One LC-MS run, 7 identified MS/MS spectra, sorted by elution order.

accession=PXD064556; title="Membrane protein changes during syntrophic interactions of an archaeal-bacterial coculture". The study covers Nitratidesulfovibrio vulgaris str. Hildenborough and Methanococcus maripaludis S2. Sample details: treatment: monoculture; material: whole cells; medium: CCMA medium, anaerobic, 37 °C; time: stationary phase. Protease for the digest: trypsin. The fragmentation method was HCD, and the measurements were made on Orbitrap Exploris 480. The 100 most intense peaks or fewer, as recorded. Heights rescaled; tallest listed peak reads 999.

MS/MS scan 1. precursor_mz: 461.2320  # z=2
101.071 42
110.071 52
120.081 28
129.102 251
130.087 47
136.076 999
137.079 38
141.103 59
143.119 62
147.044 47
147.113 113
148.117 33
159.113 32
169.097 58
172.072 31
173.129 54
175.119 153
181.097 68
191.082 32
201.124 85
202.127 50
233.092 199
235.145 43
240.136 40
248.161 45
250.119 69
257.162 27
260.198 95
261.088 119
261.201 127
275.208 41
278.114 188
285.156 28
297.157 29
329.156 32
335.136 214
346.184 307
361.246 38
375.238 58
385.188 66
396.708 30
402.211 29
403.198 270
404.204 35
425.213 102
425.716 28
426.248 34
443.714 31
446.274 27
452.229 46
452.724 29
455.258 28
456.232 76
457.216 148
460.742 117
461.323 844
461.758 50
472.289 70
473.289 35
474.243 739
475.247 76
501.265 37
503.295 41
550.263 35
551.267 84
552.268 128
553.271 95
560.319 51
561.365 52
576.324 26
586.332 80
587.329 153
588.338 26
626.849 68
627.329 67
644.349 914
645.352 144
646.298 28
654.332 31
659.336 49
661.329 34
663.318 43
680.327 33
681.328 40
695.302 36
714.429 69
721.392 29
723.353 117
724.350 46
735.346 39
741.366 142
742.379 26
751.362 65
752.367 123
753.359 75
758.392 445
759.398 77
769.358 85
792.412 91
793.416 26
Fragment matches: 101.071 Imm-Q, 136.076 Imm-Y, 137.079 Imm-Y 13C, 172.072 int. NG, 175.119 y1, 250.119 a2, 261.088 b2-NH3, 278.114 b2, 285.156 int. NGI, 329.156 y3-NH3, 335.136 b3, 346.184 y3, 452.229 precursor-H2O^2+, 456.232 y4-H2O, 457.216 y4-NH3, 474.243 y4, 475.247 y4 13C, 587.329 y5, 644.349 y6, 645.352 y6 13C, 741.366 y7-NH3, 758.392 y7, 759.398 y7 13C
Candidate: YNGIQGNR (0.99)
Formula: C38H60N14O13
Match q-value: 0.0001
Measured neutral mass: 920.449 Da
Stretches of unproven order: G6-N7

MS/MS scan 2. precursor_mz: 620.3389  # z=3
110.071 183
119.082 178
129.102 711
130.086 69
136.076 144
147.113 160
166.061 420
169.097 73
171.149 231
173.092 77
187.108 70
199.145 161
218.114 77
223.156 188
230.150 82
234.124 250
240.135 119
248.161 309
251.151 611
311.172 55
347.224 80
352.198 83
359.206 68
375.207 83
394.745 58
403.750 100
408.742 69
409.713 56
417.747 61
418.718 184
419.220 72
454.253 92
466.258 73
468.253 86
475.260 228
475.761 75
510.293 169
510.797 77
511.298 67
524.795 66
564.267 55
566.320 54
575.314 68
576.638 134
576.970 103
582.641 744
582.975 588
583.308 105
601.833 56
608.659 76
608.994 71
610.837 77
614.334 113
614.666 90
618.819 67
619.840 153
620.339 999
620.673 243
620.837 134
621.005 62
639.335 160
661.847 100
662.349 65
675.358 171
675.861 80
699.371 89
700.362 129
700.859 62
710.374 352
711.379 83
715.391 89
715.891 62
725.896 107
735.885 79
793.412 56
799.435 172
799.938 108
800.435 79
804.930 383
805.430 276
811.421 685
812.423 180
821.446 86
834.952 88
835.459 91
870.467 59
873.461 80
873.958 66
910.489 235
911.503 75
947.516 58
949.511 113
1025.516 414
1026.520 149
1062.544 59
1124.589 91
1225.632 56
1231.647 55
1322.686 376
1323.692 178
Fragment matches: 110.071 Imm-H, 129.102 y1-H2O, 130.086 y1-NH3, 136.076 Imm-Y, 147.113 y1, 173.092 int. TA, 223.156 a2, 230.150 y2-H2O, 248.161 y2, 251.151 b2, 359.206 b7-H2O^2+, 408.742 b8-H2O^2+, 417.747 b8^2+, 466.258 b9-H2O^2+, 475.260 b9^2+, 475.761 b9^2+ 13C, 510.293 y4, 511.298 y4 13C, 524.795 b10^2+, 575.314 b11^2+, 582.641 y16^3+, 582.975 y16^3+ 13C, 583.308 y16^3+ 13C2, 601.833 b12-H2O^2+, 610.837 b12^2+, 614.334 precursor-H2O^3+, 614.666 precursor-H2O^3+ 13C, 620.339 precursor^3+, 620.673 precursor^3+ 13C, 621.005 precursor^3+ 13C2, 639.335 y5, 661.847 y12^2+, 662.349 y12^2+ 13C, 675.358 b13^2+, 675.861 b13^2+ 13C, 710.374 y6, 711.379 y6 13C, 725.896 y13^2+, 793.412 y7-H2O, 804.930 y15^2+, 805.430 y15^2+ 13C, 811.421 y7, 812.423 y7 13C, 873.461 y16^2+, 873.958 y16^2+ 13C, 910.489 y8, 949.511 b9, 1025.516 y9, 1026.520 y9 13C, 1124.589 y10, 1225.632 y11, 1322.686 y12, 1323.692 y12 13C
Candidate: IHGTKPTVDVTAEYVTK (0.99)
Formula: C83H135N21O27
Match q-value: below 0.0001
Measured neutral mass: 1857.995 Da
Stretches of unproven order: G3-T4, Y14-V15

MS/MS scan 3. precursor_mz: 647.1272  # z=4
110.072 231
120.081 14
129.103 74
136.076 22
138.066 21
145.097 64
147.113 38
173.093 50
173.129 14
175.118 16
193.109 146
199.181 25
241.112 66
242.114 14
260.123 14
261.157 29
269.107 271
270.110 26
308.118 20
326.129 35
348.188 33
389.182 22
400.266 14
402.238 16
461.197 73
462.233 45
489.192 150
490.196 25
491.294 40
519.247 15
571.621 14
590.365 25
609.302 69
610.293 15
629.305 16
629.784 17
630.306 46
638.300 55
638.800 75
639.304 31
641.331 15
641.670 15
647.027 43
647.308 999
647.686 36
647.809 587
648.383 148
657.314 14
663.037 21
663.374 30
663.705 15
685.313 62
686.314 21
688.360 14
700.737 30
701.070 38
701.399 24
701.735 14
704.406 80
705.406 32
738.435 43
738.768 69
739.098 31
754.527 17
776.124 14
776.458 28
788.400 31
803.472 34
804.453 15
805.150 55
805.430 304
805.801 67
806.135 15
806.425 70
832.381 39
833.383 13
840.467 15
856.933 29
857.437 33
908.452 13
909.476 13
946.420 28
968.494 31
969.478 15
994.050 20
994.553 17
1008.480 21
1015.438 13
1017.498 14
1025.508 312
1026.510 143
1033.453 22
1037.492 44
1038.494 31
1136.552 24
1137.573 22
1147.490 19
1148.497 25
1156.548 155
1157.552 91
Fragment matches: 110.072 Imm-H, 145.097 a2, 173.093 b2, 175.118 y1, 260.123 b3, 400.266 y3, 663.037 y17^3+, 663.374 y17^3+ 13C, 663.705 y17^3+ 13C2, 700.737 y18^3+, 701.070 y18^3+ 13C, 701.399 y18^3+ 13C2, 701.735 y18^3+ 13C3, 738.435 y19^3+, 738.768 y19^3+ 13C, 739.098 y19^3+ 13C2, 754.527 y6, 776.124 y20^3+, 776.458 y20^3+ 13C, 804.453 b22^3+, 805.150 y21^3+, 840.467 y14^2+, 994.050 y17^2+, 994.553 y17^2+ 13C
Candidate: TASILIGIHKEDEHSSIIIKPKR (0.99)
Formula: C115H197N33O34
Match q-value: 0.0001
Measured neutral mass: 2584.480 Da
Stretches of unproven order: T1-A2, G7-H9, K10-I17, I18-K20, P21-K22
Probable second peptide in the scan: HMGYPVFNSNK (2+, m/z 647.31): 147.113 y1, 261.157 y2, 269.107 b2, 326.129 b3, 348.188 y3, 489.192 b4, 609.302 y5, 685.313 b6, 832.381 b7, 946.420 b8, 1025.508 y9, 1033.453 b9, 1147.490 b10, 1156.548 y10

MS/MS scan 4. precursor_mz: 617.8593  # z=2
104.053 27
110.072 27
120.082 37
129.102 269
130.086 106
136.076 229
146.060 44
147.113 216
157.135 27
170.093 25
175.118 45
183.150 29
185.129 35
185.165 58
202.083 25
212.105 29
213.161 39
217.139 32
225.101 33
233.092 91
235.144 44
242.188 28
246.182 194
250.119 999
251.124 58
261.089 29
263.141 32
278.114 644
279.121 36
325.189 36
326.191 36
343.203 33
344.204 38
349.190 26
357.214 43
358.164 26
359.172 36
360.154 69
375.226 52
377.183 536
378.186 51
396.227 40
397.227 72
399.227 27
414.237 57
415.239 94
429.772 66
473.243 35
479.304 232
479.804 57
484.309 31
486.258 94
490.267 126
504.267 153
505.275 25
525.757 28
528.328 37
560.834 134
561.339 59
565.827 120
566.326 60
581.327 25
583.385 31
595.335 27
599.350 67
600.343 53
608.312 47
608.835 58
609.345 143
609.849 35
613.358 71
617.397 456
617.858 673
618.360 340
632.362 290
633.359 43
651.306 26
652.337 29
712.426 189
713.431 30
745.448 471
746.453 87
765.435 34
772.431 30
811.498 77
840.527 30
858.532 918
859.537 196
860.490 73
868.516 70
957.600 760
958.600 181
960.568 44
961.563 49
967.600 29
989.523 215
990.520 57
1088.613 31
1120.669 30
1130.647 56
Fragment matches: 129.102 y1-H2O, 130.086 y1-NH3, 136.076 Imm-Y, 147.113 y1, 185.165 int. VL-CO, 213.161 int. VL, 235.144 int. YV-CO, 242.188 int. LK, 246.182 y2, 250.119 a2, 251.124 a2 13C, 261.089 b2-NH3, 263.141 int. YV, 278.114 b2, 349.190 a3, 357.214 y3-H2O, 358.164 int. EEV, 359.172 b3-H2O, 360.154 b3-NH3, 375.226 y3, 377.183 b3, 378.186 b3 13C, 429.772 y7^2+, 473.243 b4-NH3, 479.304 y8^2+, 479.804 y8^2+ 13C, 486.258 y4-H2O, 490.267 b4, 504.267 y4, 505.275 y4 13C, 560.834 y9^2+, 561.339 y9^2+ 13C, 609.345 precursor-NH3^2+, 609.849 precursor-NH3^2+ 13C, 617.858 precursor^2+, 618.360 precursor^2+ 13C, 632.362 y5, 745.448 y6, 746.453 y6 13C, 840.527 y7-H2O, 858.532 y7, 859.537 y7 13C, 860.490 b7, 957.600 y8, 958.600 y8 13C, 989.523 b8, 990.520 b8 13C, 1120.669 y9
Candidate: NYVLLKEEVK (0.99)
Formula: C57H95N13O17
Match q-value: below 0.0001
Measured neutral mass: 1233.704 Da
Stretches of unproven order: none

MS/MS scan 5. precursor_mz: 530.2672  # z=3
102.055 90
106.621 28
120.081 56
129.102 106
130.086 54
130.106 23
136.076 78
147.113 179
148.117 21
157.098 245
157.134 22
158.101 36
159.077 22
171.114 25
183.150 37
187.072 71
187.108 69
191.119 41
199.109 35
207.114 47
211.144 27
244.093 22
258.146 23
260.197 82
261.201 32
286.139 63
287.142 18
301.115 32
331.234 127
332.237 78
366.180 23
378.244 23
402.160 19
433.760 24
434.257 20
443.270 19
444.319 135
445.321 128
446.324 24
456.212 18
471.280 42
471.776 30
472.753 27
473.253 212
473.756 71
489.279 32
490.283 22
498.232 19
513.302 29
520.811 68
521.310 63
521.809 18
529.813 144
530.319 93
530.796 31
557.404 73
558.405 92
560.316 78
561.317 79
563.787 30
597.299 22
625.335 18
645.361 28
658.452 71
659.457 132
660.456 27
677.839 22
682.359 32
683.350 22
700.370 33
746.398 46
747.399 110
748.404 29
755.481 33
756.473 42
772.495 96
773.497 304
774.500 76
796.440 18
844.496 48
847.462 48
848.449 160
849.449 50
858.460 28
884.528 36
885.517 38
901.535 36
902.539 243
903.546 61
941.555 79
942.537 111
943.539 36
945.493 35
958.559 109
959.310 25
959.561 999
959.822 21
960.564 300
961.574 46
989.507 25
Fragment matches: 102.055 Imm-E, 129.102 y1-H2O, 130.086 y1-NH3, 130.106 y1-H2O 13C, 136.076 Imm-Y, 147.113 y1, 148.117 y1 13C, 207.114 a2, 563.787 y10^2+, 645.361 y6, 677.839 y12^2+, 858.460 y8, 989.507 y9
Candidate: AYDLHMNVALENAK (0.90)
Formula: C69H109N19O22S
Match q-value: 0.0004
Measured neutral mass: 1587.780 Da
Stretches of unproven order: A1-Y2, D3-L4, N7-V8, A9-A13

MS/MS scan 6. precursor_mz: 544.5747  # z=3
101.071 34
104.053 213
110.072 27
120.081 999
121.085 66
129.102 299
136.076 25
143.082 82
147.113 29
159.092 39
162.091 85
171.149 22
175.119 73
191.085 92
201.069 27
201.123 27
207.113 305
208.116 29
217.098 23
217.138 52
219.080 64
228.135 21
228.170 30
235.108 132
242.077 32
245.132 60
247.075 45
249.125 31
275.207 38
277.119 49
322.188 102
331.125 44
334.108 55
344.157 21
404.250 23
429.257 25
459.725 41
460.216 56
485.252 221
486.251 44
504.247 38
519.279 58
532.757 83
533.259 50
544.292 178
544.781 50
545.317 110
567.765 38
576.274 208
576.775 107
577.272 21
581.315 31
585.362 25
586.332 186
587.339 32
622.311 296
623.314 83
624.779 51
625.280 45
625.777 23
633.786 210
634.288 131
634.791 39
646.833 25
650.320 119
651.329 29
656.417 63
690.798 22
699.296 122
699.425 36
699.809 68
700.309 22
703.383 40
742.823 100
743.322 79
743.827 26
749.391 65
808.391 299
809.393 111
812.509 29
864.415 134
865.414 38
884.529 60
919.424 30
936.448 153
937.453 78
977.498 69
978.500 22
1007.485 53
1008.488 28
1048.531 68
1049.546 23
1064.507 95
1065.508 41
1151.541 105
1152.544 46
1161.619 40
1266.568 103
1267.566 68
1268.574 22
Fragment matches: 101.071 Imm-Q, 104.053 Imm-M, 110.072 Imm-H, 120.081 Imm-F, 121.085 Imm-F 13C, 136.076 Imm-Y, 159.092 Imm-W, 175.119 y1, 191.085 int. SM-CO, 201.069 int. SM-H2O, 207.113 a2, 208.116 a2 13C, 217.098 b2-H2O, 219.080 int. SM, 235.108 b2, 247.075 int. MD, 322.188 y2, 331.125 int. DSGA, 334.108 int. SMD, 344.157 int. SGAQ, 460.216 y6-NH3^2+, 485.252 y3, 486.251 y3 13C, 504.247 y7^2+, 532.757 y8^2+, 533.259 y8^2+ 13C, 567.765 y9-NH3^2+, 576.274 y9^2+, 576.775 y9^2+ 13C, 577.272 y9^2+ 13C2, 622.311 y4, 623.314 y4 13C, 624.779 y10-H2O^2+, 625.280 y10-H2O^2+ 13C, 625.777 y10-H2O^2+ 13C2, 633.786 y10^2+, 634.288 y10^2+ 13C, 634.791 y10^2+ 13C2, 690.798 y11-NH3^2+, 742.823 y12^2+, 743.322 y12^2+ 13C, 743.827 y12^2+ 13C2, 808.391 y5, 809.393 y5 13C, 919.424 y6-NH3, 936.448 y6, 937.453 y6 13C, 1007.485 y7, 1008.488 y7 13C, 1064.507 y8, 1065.508 y8 13C, 1151.541 y9, 1152.544 y9 13C, 1266.568 y10, 1267.566 y10 13C, 1268.574 y10 13C2
Candidate: FSMDSGAQWHYFR (0.99)
Formula: C75H98N20O20S
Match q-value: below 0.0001
Measured neutral mass: 1630.702 Da
Stretches of unproven order: none
Probable second peptide in the scan: VKLMLALDVMDEKK (3+, m/z 544.98): 147.113 y1, 228.170 b2, 275.207 y2, 404.250 y3, 519.279 y4, 650.320 y5, 656.417 b6, 749.391 y6, 864.415 y7, 884.529 b8, 977.498 y8, 1048.531 y9, 1161.619 y10

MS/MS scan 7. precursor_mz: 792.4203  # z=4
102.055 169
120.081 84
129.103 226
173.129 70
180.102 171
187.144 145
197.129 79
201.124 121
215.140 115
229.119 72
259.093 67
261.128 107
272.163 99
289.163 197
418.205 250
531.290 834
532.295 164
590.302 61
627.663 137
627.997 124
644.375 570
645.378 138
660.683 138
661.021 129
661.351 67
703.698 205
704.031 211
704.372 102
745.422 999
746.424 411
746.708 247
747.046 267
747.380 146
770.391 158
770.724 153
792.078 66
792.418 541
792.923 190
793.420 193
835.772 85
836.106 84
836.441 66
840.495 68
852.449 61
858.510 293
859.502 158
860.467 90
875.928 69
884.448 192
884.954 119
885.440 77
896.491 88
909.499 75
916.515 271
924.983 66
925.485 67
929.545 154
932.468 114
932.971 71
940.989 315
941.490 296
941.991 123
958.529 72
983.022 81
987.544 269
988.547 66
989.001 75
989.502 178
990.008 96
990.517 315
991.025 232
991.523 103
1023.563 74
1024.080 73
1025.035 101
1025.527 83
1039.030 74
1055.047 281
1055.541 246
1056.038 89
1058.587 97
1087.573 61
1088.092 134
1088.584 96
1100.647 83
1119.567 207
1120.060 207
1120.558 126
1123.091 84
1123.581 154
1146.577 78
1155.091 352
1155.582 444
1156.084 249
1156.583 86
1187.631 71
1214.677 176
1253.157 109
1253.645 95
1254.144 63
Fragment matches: 102.055 Imm-E, 187.144 int. TL-CO, 197.129 b2-CH4SO, 215.140 int. TL, 229.119 int. VE, 259.093 int. EE, 261.128 b2, 289.163 y2, 418.205 y3, 531.290 y4, 532.295 y4 13C, 627.663 b17^3+, 627.997 b17^3+ 13C, 644.375 y5, 645.378 y5 13C, 660.683 b18^3+, 661.021 b18^3+ 13C, 661.351 b18^3+ 13C2, 703.698 b19^3+, 704.031 b19^3+ 13C, 745.422 y6, 746.424 y6 13C, 746.708 b20^3+, 747.046 b20^3+ 13C, 747.380 b20^3+ 13C2, 770.391 b21^3+, 770.724 b21^3+ 13C, 792.418 precursor^4+, 840.495 y7-H2O, 858.510 y7, 875.928 b16-NH3^2+, 884.448 b16^2+, 884.954 b16^2+ 13C, 929.545 y8, 932.468 b17-NH3^2+, 932.971 b17-NH3^2+ 13C, 940.989 b17^2+, 941.490 b17^2+ 13C, 941.991 b17^2+ 13C2, 990.517 b18^2+, 991.025 b18^2+ 13C, 991.523 b18^2+ 13C2, 1055.047 b19^2+, 1055.541 b19^2+ 13C, 1056.038 b19^2+ 13C2, 1058.587 y9, 1119.567 b20^2+, 1120.060 b20^2+ 13C, 1120.558 b20^2+ 13C2, 1146.577 b21-NH3^2+, 1155.091 b21^2+, 1155.582 b21^2+ 13C, 1156.084 b21^2+ 13C2, 1156.583 b21^2+ 13C3, 1187.631 y10, 1253.157 b23-H2O^2+
Candidate: LM(+15.99)ANQNNTGKKHETLAIVEEALTIIENR (0.90)
Formula: C134H228N40O46S
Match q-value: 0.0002
Measured neutral mass: 3165.652 Da
Stretches of unproven order: L1-M2, A3-A16, N27-R28
Probable second peptide in the scan: TVAVNLAGIEGTLAAGK (2+, m/z 792.95): 201.124 b2, 272.163 b3, 916.515 y10, 987.544 y11, 1214.677 y13